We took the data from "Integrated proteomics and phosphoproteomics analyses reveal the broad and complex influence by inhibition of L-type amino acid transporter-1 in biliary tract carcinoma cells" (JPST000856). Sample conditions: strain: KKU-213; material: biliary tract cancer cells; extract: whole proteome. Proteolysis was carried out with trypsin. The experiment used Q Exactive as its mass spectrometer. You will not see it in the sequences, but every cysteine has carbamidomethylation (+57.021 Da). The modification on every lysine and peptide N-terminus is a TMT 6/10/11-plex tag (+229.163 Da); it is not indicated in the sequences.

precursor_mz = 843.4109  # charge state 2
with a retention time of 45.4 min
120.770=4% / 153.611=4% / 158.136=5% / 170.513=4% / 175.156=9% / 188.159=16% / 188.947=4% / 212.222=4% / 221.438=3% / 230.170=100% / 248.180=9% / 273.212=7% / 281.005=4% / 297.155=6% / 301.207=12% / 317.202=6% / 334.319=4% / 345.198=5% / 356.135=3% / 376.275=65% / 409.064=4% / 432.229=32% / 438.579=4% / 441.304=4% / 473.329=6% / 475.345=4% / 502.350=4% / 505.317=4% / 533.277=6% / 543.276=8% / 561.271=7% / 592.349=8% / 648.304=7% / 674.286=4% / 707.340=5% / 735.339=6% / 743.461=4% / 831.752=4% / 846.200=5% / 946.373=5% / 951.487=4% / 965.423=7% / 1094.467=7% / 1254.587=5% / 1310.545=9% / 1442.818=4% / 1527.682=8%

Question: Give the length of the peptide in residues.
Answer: 11 amino acid residues.

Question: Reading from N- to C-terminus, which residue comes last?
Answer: That is lysine (K).

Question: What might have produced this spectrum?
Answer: SDESSTEETDK (almost certain)

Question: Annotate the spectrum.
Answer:
| m/z | ion |
|---|---|
| 230.17 | intact tag |
| 317.20 | b1 |
| 376.28 | y1 |
| 432.23 | b2 |
| 533.28 | a3 |
| 561.27 | b3 |
| 592.35 | y3 |
| 648.30 | b4 |
| 707.34 | a5 |
| 735.34 | b5 |
| 951.49 | y6 |
| 965.42 | b7 |
| 1094.47 | b8 |
| 1254.59 | y9 |
| 1310.55 | b10 |

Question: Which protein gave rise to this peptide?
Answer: THO complex subunit 2 (THOC2, Q8NI27), residues 1219 to 1229.

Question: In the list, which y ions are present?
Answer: y1, y3, y6 and y9.

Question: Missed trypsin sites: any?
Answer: No.

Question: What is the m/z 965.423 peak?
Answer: mz=965.423; ion=b7; description=the first 7 residues (SDESSTE), charge 1+